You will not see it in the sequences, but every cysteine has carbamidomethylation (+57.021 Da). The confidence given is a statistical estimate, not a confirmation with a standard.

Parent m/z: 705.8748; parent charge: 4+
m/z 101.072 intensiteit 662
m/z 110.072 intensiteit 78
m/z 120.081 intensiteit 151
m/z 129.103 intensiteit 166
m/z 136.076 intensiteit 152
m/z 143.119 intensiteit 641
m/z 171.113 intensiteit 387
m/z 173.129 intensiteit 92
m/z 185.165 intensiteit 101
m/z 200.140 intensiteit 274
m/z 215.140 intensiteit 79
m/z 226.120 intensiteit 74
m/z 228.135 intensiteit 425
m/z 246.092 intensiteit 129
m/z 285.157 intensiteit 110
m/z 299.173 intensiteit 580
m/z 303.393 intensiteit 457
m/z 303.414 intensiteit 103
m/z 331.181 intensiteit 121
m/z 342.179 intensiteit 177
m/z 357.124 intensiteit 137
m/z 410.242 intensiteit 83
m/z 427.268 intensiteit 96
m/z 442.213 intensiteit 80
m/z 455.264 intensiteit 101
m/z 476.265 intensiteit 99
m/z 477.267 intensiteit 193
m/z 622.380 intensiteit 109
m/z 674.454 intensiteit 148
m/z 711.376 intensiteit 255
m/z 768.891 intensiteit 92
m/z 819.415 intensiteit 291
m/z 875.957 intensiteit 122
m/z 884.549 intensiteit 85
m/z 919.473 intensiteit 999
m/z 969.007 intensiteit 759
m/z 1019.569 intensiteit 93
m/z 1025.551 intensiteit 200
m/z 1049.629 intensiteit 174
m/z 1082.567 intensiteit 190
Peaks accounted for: 622.380 -> y5, 711.376 -> y12(2+), 768.891 -> y13(2+) +D, 819.415 -> y14(2+) +T, 875.957 -> y15(2+) +I, 919.473 -> y16(2+) +S, 969.007 -> y17(2+) +V, 1025.551 -> y18(2+) +I, 1082.567 -> y19(2+) +N, 171.113 -> b2 +GL, 299.173 -> b3 +Q, 143.119 -> a2, 200.140 -> int LN-CO, 215.140 -> int IT, 228.135 -> int LN, 246.092 -> int MGG, 285.157 -> int GLN, 342.179 -> int GGLN, 101.072 -> imm. Q, 110.072 -> imm. H, 120.081 -> imm. F
Shortlist:
- GLQMGGLNIVSITDNTHVSFNPPRPR (0.90)
Modifications: none; Theoretical neutral mass: 2819.4501 Da; Precursor mass error: +7.1 ppm; Backbone bonds with an ion: 11 of 25; Taxon: Drosophila melanogaster; Observed mass: 2819.470 Da

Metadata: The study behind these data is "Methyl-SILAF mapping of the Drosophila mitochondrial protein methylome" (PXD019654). Material from Drosophila melanogaster was analysed. Digest: trypsin. Fragment ions were generated by HCD.